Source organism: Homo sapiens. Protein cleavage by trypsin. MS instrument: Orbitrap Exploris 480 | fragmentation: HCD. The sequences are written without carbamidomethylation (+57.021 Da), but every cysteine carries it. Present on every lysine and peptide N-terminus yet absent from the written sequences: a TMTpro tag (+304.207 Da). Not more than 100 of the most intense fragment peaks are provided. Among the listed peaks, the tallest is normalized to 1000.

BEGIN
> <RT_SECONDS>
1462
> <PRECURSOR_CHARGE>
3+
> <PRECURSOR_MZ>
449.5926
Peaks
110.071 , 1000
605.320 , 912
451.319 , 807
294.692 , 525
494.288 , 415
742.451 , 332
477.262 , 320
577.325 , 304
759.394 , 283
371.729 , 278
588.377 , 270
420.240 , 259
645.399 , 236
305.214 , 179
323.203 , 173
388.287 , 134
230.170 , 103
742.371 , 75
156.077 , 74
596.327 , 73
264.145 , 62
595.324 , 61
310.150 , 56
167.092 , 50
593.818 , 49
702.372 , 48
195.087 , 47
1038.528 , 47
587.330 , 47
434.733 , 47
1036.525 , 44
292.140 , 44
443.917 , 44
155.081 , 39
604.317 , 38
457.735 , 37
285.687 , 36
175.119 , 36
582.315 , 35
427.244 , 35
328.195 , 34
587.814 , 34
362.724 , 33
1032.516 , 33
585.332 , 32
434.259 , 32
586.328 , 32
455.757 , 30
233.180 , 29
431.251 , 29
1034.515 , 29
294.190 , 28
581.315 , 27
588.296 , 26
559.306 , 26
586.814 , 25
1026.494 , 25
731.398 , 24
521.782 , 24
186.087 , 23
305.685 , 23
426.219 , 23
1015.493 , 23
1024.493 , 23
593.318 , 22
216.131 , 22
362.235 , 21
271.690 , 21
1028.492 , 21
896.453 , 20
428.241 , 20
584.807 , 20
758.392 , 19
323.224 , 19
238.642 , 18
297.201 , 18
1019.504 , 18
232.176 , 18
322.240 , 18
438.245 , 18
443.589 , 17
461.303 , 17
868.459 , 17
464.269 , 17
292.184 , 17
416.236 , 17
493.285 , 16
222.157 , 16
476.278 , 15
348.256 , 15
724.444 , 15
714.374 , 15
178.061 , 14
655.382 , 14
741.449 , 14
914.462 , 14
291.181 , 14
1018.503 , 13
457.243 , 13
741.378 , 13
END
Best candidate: DGQPGHK, probability 0.99
Matched intensity: 72%
Bond coverage: 6 of 6
Precursor neutral mass: 1345.756 Da
Order not shown by the fragments: none
Peak annotations: 110.07 [immonium H]; 605.32 [b3]; 451.32 [y1]; 294.69 [y2^2]; 742.45 [y4]; 477.26 [b2]; 577.33 [a3]; 759.39 [b5]; 371.73 [y4^2]; 588.38 [y2]; 420.24 [b1]; 645.40 [y3]; 305.21 [cleaved tag]; 323.20 [y3^2]; 742.37 [b5-NH3]; 167.09 [int(GH-CO)]; 702.37 [b4]; 195.09 [int(GH)]; 292.14 [int(PGH)]; 443.92 [parent-NH3^3]; 155.08 [int(PG)]; 427.24 [y5-NH3^2]; 455.76 [y6-NH3^2]; 588.30 [b3-NH3]; 731.40 [a5]; 186.09 [int(GQ)]; 896.45 [b6]; 443.59 [parent-H2O^3]; 868.46 [a6]; 464.27 [y6^2]; 724.44 [y4-H2O]; 741.38 [b5-H2O]